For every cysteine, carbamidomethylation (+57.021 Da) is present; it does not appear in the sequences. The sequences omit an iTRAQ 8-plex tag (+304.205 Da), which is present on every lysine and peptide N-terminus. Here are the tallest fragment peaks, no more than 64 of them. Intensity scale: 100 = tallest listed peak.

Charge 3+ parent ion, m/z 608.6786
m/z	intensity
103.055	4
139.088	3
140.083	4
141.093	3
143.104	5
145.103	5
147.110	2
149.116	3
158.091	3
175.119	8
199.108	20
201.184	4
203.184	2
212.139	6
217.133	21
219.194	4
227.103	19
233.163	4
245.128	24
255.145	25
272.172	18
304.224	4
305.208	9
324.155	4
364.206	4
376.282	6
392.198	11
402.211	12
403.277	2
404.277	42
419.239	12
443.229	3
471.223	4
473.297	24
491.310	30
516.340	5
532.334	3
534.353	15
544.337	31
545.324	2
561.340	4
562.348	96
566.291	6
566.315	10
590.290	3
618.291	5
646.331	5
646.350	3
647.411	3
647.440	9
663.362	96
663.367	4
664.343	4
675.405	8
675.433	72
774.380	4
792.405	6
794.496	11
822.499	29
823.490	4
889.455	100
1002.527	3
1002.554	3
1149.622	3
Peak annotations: 175.119 y1 +R, 272.172 y2 +P, 419.239 y3 +F, 566.315 y4 +F, 663.362 y5 +P, 792.405 y6 +E, 889.455 y7 +P, 1002.554 y8 +L, 1149.622 y9 +F, 404.277 b1 +V, 491.310 b2 +S, 562.348 b3 +A, 675.433 b4 +I, 822.499 b5 +F, 158.091 y1-NH3, 255.145 y2-NH3, 402.211 y3-NH3, 646.331 y5-NH3, 774.380 y6-H2O, 473.297 b2-H2O, 544.337 b3-H2O, 376.282 a1, 534.353 a3, 647.440 a4, 199.108 internal PE-CO, 217.133 internal PF-CO, 227.103 internal PE, 245.128 internal PF, 324.155 internal PEP, 392.198 internal PFF, 471.223 internal PEPF, 618.291 internal PEPFF
First choice: VSAIFLPEPFFPR
Certainty: firm
PTMs: only the fixed ones | Chemical formula: C83[13C]7H134N19[15N]O20 | Cleavages seen: 12 of 12 | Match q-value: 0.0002 | From protein: Butyrophilin-like protein 1 (RNF8, A0ABI7YJB7) | Residues: 231-243 | Protein's organism: Felis catus | Neutral mass: 1823.014 Da

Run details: Origin (species): Felis catus. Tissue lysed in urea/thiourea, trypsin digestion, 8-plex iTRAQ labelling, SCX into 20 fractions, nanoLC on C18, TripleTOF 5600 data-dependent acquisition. The digestion used trypsin. Measured on TripleTOF 5600.